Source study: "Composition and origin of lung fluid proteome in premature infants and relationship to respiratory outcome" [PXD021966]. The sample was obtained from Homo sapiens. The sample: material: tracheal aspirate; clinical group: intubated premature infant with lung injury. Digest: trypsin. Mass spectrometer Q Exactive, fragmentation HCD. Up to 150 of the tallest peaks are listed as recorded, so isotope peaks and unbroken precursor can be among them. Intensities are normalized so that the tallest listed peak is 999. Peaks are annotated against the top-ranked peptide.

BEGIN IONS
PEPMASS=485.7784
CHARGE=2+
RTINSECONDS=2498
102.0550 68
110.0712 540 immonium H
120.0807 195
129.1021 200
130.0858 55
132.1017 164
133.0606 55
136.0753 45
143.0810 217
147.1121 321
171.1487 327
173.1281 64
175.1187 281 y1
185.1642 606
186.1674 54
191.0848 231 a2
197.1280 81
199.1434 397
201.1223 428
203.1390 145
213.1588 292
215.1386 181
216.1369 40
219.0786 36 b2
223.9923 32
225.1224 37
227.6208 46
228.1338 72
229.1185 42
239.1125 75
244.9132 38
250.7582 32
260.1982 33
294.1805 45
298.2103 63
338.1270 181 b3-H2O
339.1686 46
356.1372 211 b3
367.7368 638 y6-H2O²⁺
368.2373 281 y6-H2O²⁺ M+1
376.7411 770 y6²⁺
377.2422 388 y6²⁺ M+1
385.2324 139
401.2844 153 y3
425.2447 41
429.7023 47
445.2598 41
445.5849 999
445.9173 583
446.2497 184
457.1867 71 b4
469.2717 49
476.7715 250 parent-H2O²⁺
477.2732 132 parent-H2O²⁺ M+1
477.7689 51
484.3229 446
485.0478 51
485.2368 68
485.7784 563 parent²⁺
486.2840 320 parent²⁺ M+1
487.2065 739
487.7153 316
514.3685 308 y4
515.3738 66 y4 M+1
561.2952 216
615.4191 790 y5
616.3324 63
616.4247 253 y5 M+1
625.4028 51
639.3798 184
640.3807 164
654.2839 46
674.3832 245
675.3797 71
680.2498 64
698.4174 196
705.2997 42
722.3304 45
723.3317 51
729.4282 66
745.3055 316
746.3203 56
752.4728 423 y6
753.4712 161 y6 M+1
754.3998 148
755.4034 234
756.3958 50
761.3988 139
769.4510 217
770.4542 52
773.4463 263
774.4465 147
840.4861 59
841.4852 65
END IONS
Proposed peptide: SMHTLLLR
Certainty: 0.95
PTMs: none
Elemental formula: C42H75N13O11S
Precursor mass error: -0.7 ppm
Share of listed intensity explained: 38%
Bond coverage: 5 of 7
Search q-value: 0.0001
Source protein: Myeloperoxidase (MPO, P05164)
Organism: Homo sapiens
Observed mass: 969.542 Da
Specificity: one end was not made by the enzyme
Order taken from the database: S1-M2